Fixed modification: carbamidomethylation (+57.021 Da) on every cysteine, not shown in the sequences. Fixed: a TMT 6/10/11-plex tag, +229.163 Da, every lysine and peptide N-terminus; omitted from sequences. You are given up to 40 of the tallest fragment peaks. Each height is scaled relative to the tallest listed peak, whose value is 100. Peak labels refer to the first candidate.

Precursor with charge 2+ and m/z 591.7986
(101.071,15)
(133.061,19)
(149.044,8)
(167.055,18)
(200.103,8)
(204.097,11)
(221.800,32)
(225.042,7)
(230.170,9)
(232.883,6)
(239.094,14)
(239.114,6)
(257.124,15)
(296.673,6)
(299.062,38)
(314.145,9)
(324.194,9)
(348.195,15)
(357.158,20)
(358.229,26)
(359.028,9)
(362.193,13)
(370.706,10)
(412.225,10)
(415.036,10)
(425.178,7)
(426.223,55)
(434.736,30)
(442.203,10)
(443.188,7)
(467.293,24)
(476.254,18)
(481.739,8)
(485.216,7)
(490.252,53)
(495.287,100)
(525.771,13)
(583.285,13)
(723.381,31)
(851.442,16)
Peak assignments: 133.06 [y1] | 204.10 [y2] | 358.23 [b1] | 495.29 [b2] | 723.38 [b4] | 362.19 [b4 2+] | 851.44 [b5] | 426.22 [b5 2+] | 490.25 [b6 2+] | 525.77 [b7 2+] | 314.15 [y3-H2O] | 442.20 [y4-H2O] | 443.19 [y4-NH3] | 481.74 [b6-NH3 2+] | 467.29 [a2] | 583.29 [precursor-NH3 2+] | 200.10 [internal QA] | 257.12 [internal QQ] | 357.16 [internal PMQ] | 485.22 [internal PMQQ] | 101.07 [immonium Q] | 230.17 [cleaved tag]
Best match: QHPMQQAN
Confidence in the match: confident
Other possibilities: none
Mods: only the fixed ones | Explained intensity: 66% | Bond coverage: 6 of 7 | From protein: HPF/RaiA family ribosome-associated protein (DQK91_18340, A0A6P1ZBH0) | Protein's organism: Oceanidesulfovibrio marinus | Specificity: one end was not made by the enzyme

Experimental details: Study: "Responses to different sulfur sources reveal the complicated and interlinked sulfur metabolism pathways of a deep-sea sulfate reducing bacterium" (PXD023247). The origin of the sample is Oceanidesulfovibrio marinus. Conditions of this sample: run type: fraction series; strain: CS1; material: cells. The digesting enzyme was trypsin. Precursors were fragmented using HCD; instrument: Q Exactive Plus.